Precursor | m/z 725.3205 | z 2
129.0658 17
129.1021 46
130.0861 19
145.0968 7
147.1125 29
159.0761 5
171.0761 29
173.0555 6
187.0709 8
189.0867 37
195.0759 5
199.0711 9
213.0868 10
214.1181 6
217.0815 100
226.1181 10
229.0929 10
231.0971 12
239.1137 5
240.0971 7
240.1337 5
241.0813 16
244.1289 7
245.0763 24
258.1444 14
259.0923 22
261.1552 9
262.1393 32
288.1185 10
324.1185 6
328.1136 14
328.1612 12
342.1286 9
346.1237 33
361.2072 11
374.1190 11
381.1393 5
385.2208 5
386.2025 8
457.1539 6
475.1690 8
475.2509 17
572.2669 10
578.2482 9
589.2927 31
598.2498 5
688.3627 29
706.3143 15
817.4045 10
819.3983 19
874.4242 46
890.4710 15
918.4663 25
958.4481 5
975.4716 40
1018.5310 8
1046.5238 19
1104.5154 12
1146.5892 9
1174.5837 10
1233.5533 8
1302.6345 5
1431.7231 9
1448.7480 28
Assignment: TDEETGEVNNVDK
How sure: 99%
Modifications: none
Calculated mass: 1448.6267 Da
Error: -0.2 ppm
Matched intensity: 69%
Bonds covered: 11 of 12
Source protein: RNA-binding protein NOB1 (LOC118274296, A0A2H1VJX2)
Location: 146-158
Measured neutral mass: 1448.626 Da
Order not shown by the fragments: T1-D2
Peak identities:
| m/z | ion |
|---|---|
| 129.10 | y1-18 |
| 130.09 | y1-17 |
| 147.11 | y1 |
| 159.08 | TG internal |
| 187.07 | GE internal |
| 189.09 | a2 |
| 199.07 | b2-18 |
| 213.09 | ET-18 internal |
| 214.12 | VN internal |
| 217.08 | b2 |
| 229.09 | NN internal |
| 231.10 | ET internal |
| 241.08 | EE-18 internal |
| 244.13 | y2-18 |
| 245.08 | DE internal |
| 259.09 | EE internal |
| 262.14 | y2 |
| 288.12 | ETG internal |
| 328.11 | b3-18 |
| 328.16 | VNN internal |
| 346.12 | b3 |
| 361.21 | y3 |
| 374.12 | DEE internal |
| 457.15 | b4-18 |
| 475.17 | b4 |
| 475.25 | y4 |
| 572.27 | y5-17 |
| 589.29 | y5 |
| 688.36 | y6 |
| 817.40 | y7 |
| 874.42 | y8 |
| 958.45 | y9-17 |
| 975.47 | y9 |
| 1104.52 | y10 |
| 1233.55 | y11 |

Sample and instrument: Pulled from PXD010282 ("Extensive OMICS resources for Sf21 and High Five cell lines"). Organisms in this study: Spodoptera frugiperda and Trichoplusia ni. The digest was prepared with trypsin. Fragment peaks have been charge-reduced to 1+ wherever their charge could be determined.